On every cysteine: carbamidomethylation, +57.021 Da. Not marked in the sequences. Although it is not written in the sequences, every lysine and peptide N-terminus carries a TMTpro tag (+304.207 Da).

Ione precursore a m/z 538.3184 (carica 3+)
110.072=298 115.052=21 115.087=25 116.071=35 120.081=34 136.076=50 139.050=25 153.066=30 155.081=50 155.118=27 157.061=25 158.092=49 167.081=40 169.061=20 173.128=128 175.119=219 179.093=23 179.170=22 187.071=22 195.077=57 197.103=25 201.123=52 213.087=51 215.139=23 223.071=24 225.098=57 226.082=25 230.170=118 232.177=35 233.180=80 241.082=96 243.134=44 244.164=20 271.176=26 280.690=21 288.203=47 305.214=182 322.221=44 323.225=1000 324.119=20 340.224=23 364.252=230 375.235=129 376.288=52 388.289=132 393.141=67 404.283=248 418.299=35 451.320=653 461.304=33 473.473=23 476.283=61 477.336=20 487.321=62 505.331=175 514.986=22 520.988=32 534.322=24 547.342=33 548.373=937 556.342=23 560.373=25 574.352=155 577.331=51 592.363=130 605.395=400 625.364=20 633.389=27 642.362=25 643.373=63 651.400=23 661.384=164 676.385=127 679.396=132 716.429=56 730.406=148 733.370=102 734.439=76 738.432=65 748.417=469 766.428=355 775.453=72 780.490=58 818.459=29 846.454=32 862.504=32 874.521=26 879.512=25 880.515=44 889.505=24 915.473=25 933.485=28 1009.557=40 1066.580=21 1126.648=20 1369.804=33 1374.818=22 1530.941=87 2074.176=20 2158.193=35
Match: VTSSSLEGPK
Confidence: 99%
Calculated mass: 1611.9329 Da; Intensity explained: 50%; Protein: Neuroblast differentiation-associated protein AHNAK-like (LOC103049786, A0A9F3QUL8); Protein positions: 407-416
Annotation: int(GP) at 155.081, int(EG-H2O) at 169.061, int(SL-CO) at 173.128, int(EG) at 187.071, int(SL) at 201.123, int(LE-CO) at 215.139, int(LE) at 243.134, tag ion at 305.214, a1 at 376.288, b1 at 404.283, y1 at 451.320, a2 at 477.336, b2-H2O at 487.321, b2 at 505.331, y2 at 548.373, b3-H2O at 574.352, b3 at 592.363, y3 at 605.395, a4 at 651.400, b4-H2O at 661.384, b4 at 679.396, y4-H2O at 716.429, y4 at 734.439, a5 at 738.432, b5-H2O at 748.417, b5 at 766.428, b6 at 879.512

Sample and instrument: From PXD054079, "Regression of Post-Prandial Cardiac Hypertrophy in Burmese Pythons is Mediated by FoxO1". This sample is of Python bivittatus origin. Experimental condition: material: heart ventricle tissue; mixed: pooled feeding timepoints (TMT multiplex). The digest was prepared with trypsin. Acquired on Q Exactive HF-X. Peaks come from MaxQuant's processed lists, in which most multiply charged fragments are given as 1+.